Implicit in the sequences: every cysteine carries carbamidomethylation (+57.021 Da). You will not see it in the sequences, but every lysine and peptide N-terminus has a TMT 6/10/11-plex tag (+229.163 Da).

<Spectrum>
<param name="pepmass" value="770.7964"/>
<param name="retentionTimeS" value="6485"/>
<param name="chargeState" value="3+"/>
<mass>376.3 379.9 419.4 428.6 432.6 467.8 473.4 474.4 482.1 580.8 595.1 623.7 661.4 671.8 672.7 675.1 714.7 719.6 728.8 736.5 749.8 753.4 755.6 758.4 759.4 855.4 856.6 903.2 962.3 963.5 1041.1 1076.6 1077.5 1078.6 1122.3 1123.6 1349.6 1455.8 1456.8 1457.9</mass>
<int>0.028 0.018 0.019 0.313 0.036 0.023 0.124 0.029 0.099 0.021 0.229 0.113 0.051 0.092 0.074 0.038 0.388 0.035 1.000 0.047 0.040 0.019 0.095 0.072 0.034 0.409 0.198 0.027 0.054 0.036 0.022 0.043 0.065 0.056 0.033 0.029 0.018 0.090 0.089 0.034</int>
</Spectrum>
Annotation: y1 at 376.3, y2 at 473.4, y4 at 661.4, y5 at 758.4, y6 at 855.4, y6 2+ at 428.6, y11 2+ at 675.1, y13 2+ at 903.2, b4 2+ at 482.1, b6 2+ at 595.1, b7 2+ at 623.7, b8 2+ at 671.8, b9 at 1455.8, b9 2+ at 728.8, b9-H2O 2+ at 719.6, y2 isotope at 474.4, y5 isotope at 759.4, b9 isotope at 1456.8
Leading candidate: FEKVPEGPIPPSTPK (99%)
Cleavages seen: 10 of 14
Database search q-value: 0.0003
Protein match: Beta-galactosidase (GLB1, P16278)
Position in protein: 357-371

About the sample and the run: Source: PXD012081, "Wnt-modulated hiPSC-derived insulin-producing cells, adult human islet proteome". Material from Homo sapiens was analysed. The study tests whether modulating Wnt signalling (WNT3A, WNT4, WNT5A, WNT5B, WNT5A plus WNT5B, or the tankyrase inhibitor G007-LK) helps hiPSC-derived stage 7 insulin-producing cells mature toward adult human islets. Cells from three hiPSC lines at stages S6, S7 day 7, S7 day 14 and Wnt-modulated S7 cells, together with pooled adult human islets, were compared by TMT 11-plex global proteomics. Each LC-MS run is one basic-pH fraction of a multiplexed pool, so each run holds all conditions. Conditions of this sample: run type: fraction series; material: hiPSC-derived pancreatic endocrine cells and adult pancreatic islets (mixed in TMT pool); extract: basic pH reversed-phase peptide fraction. The proteins were cleaved with trypsin. Fragmentation by CID; spectra measured on Orbitrap Fusion. Low-resolution MS/MS; allow 0.5 m/z on fragment masses.